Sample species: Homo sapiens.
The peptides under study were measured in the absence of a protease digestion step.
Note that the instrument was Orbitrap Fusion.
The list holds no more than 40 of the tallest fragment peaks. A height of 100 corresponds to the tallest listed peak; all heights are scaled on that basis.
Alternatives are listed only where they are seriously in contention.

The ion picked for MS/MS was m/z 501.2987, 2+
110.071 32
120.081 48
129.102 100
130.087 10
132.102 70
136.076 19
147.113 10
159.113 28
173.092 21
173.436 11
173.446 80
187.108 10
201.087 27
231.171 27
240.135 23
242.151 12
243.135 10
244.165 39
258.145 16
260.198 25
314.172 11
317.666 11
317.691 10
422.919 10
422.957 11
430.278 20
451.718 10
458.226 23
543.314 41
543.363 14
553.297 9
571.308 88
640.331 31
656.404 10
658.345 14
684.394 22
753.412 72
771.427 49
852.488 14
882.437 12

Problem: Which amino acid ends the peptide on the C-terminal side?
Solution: Leucine or isoleucine (L/I).

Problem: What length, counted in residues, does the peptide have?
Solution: 9 residues.

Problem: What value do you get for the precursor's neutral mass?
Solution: That works out to 1000.583 Da: (m/z − 1.00728) × 2.

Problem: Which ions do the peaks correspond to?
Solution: 132.102 [y1], 231.171 [y2], 258.145 [b2], 458.226 [b4], 571.308 [b5], 684.394 [b6], 771.427 [b7], 240.135 [b2-H2O], 553.297 [b5-H2O], 753.412 [b7-H2O], 852.488 [b8-H2O], 543.314 [a5], 656.404 [a6], 314.172 [internal-AEI]

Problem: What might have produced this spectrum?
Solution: KEAEILSVL
Estimated probability: 99%
Runners-up: none close

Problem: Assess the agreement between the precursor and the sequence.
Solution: From the calculated m/z, 501.2975, an error of +2.4 ppm follows.

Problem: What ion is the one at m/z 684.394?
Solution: m/z 684.394 represents b6, namely the first 6 residues (KEAEIL), charge 1+.

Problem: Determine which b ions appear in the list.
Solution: b2, b4, b5, b6 and b7.

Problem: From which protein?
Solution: Mitogen-activated protein kinase kinase kinase 20 (MAP3K20, Q9NYL2), residues 52 to 60.